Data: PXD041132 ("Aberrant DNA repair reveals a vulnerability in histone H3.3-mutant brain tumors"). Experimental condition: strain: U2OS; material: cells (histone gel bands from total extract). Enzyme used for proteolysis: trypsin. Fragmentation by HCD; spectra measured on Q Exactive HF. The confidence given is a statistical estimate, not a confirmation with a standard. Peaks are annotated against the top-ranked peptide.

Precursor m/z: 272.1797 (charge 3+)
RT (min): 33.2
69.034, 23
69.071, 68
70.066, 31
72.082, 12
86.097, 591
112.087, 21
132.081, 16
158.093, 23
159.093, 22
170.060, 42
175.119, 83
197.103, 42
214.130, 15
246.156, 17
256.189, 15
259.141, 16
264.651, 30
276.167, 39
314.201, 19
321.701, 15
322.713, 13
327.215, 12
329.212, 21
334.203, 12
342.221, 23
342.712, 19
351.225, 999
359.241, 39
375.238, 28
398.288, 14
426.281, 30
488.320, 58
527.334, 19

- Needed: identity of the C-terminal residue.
  Arginine, R.

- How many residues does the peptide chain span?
  Residue count: 7.

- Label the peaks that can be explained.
    351.225 y6²⁺
  86.097 imm. L/I
  175.119 y1
  488.320 y4
  276.167 y2
  426.281 internal GRLV
  375.238 y3
  342.221 y6-H2O²⁺
  158.093 y1-NH3
  112.087 imm. R-NH3
  314.201 y5-NH3²⁺
  342.712 y6-NH3²⁺
  259.141 y2-NH3
  214.130 internal GR
  322.713 y5²⁺
  72.082 imm. V
  327.215 b3

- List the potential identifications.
  IGRLVTR
ID confidence: very likely, 95%
Alternatives: LGRLVTR [long shot, 5%]
I/L variants: identical fragment masses.

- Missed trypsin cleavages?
  1, after R3.

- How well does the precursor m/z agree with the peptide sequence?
  The expected m/z is 272.1801, making the error -1.5 ppm.